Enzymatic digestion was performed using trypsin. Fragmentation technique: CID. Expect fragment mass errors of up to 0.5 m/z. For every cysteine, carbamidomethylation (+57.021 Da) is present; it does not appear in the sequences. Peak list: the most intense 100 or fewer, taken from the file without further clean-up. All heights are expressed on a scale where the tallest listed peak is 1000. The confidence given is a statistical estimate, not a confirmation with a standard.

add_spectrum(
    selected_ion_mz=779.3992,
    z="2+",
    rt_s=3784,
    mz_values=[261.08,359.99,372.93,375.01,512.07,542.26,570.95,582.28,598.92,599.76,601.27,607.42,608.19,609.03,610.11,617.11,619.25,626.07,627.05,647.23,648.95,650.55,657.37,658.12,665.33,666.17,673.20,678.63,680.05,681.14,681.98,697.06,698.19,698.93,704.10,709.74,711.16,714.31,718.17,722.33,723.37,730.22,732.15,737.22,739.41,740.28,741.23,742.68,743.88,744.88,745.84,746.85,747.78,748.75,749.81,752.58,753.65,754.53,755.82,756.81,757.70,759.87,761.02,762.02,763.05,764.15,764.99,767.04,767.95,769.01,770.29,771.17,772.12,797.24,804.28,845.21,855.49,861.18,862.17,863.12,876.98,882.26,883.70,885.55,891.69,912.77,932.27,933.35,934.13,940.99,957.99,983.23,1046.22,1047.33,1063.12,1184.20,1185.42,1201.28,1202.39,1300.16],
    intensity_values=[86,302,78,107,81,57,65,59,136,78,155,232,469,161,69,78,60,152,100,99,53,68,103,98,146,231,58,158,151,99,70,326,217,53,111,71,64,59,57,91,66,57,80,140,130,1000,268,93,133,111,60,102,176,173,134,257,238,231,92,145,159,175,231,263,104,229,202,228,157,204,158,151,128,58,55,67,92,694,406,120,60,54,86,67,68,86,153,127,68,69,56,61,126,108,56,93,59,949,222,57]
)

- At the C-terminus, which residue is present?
  R = arginine.

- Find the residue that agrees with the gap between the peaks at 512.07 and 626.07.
  Observed difference: 114.00. Matching residue: asparagine (N). Residue mass: 114.04.

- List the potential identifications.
  LDDPANAPFLESIR
How sure: 0.99
Also possible: none close

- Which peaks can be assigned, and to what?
  861.18,y7
608.19,b6-H2O or y11++
862.17,y7 isotope
697.06,b7
764.15,y6
770.29,precursor-H2O++
932.27,y8
626.07,b6
680.05,b7-NH3
665.33,y12++
1046.22,y9
375.01,y3
512.07,b5
617.11,y5

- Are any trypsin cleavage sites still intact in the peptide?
  Count: 0.